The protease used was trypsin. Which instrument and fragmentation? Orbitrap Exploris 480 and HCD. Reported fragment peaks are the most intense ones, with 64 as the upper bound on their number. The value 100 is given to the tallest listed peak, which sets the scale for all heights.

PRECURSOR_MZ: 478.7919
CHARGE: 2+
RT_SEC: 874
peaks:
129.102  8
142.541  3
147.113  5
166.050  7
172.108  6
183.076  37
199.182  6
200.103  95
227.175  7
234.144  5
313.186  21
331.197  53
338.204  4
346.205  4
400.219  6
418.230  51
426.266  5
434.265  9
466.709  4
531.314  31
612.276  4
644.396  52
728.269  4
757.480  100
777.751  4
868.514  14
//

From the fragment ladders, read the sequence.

Since the precursor at m/z 478.7919 has charge 2+, its neutral mass is 955.569 Da.

y series read C-terminus first; origin at water plus a proton (19.018):
y1 147.113: +128.095 = K
y2 234.144: +87.031 = S
y3 331.197: +97.053 = P
y4 418.230: +87.033 = S
y5 531.314: +113.084 = L/I
y6 644.396: +113.082 = L/I
y7 757.480: +113.084 = L/I
End of the y ladder to MH+: 199.10 = a gap (could be A + Q, in either order)

b series | from N-terminus | start H+ (1.007):
b2 200.103: +199.096 = a gap (could be A + Q, in either order)
b3 313.186: +113.083 = L/I
b4 426.266: +113.080 = L/I

Reading, N- to C-terminus: <199.096>LLLSPSK (unresolved stretches are given as masses). L stands for leucine or isoleucine, which have the same mass.

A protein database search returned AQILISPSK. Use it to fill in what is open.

199.096 = AQ (calculated 199.096)
Total: 955.570 Da calculated, 955.569 Da from the precursor.

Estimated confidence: firm, 99%
Interpreted peaks:
m/z 129.10: y1-H2O+
m/z 147.11: y1+
m/z 172.11: a2+
m/z 183.08: b2-NH3+
m/z 199.18: int IL-CO
m/z 200.10: b2+
m/z 227.18: int IL
m/z 234.14: y2+
m/z 313.19: b3+
m/z 331.20: y3+
m/z 400.22: y4-H2O+
m/z 418.23: y4+
m/z 426.27: b4+
m/z 434.27: y8-H2O++
m/z 531.31: y5+
m/z 644.40: y6+
m/z 757.48: y7+
m/z 868.51: y8-NH3+